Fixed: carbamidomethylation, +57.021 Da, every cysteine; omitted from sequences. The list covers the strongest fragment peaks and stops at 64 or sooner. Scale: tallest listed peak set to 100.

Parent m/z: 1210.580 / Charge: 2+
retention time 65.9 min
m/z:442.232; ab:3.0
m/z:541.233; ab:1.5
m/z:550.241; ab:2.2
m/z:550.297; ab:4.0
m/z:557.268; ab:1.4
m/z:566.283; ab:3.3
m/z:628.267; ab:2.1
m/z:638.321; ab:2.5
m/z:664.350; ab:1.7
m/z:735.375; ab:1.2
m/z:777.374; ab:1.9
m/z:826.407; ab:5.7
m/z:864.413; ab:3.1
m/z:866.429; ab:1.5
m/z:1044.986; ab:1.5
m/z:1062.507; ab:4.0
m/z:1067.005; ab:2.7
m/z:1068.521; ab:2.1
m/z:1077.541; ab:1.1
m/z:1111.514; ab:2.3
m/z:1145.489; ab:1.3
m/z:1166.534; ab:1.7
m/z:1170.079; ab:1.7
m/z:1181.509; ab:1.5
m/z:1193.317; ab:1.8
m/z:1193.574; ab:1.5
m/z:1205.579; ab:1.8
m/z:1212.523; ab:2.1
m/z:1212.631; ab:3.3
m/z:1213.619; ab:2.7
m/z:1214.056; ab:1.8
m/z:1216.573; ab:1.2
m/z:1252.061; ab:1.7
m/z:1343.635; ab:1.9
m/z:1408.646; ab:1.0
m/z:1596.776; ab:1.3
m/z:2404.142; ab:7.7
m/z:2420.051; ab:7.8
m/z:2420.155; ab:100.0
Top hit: VVDQNGNVLM(+15.99)EQNVEANDIFR
Reliability: 90%
Mods: oxidation on M10; Calculated monoisotopic mass: 2419.1438 Da; Matched intensity: 67%; Bond coverage: 9 of 20; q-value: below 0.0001; Protein match: Isocitrate dehydrogenase [NADP] (SAMN05444388_10679, A0A1M5PWD0); Organism: Flavobacterium johnsoniae; Observed mass: 2419.145 Da; Order not fixed by the main ion series: D3-Q4, N5-V8, L9-E11, N13-V14, D18-R21
Annotation:
m/z:442.232; ab:3.0; ann:b4
m/z:541.233; ab:1.5; ann:none
m/z:550.241; ab:2.2; ann:none
m/z:550.297; ab:4.0; ann:y4
m/z:557.268; ab:1.4; ann:none
m/z:566.283; ab:3.3; ann:none
m/z:628.267; ab:2.1; ann:none
m/z:638.321; ab:2.5; ann:none
m/z:664.350; ab:1.7; ann:y5
m/z:735.375; ab:1.2; ann:y6
m/z:777.374; ab:1.9; ann:none
m/z:826.407; ab:5.7; ann:b8
m/z:864.413; ab:3.1; ann:y7
m/z:866.429; ab:1.5; ann:none
m/z:1044.986; ab:1.5; ann:y18-H2O(2+)
m/z:1062.507; ab:4.0; ann:none
m/z:1067.005; ab:2.7; ann:none
m/z:1068.521; ab:2.1; ann:b10-H2O
m/z:1077.541; ab:1.1; ann:y9
m/z:1111.514; ab:2.3; ann:y19(2+)
m/z:1145.489; ab:1.3; ann:none
m/z:1166.534; ab:1.7; ann:none
m/z:1170.079; ab:1.7; ann:none
m/z:1181.509; ab:1.5; ann:none
m/z:1193.317; ab:1.8; ann:none
m/z:1193.574; ab:1.5; ann:none
m/z:1205.579; ab:1.8; ann:y10
m/z:1212.523; ab:2.1; ann:none
m/z:1212.631; ab:3.3; ann:none
m/z:1213.619; ab:2.7; ann:none
m/z:1214.056; ab:1.8; ann:none
m/z:1216.573; ab:1.2; ann:none
m/z:1252.061; ab:1.7; ann:none
m/z:1343.635; ab:1.9; ann:b12
m/z:1408.646; ab:1.0; ann:none
m/z:1596.776; ab:1.3; ann:none
m/z:2404.142; ab:7.7; ann:none
m/z:2420.051; ab:7.8; ann:none
m/z:2420.155; ab:100.0; ann:prec

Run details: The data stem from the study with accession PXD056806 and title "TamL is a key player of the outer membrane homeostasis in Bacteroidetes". Sample species: Flavobacterium johnsoniae. The sample: medium: CYE medium. Peptides were generated by digestion with trypsin. Note that the instrument was timsTOF Pro.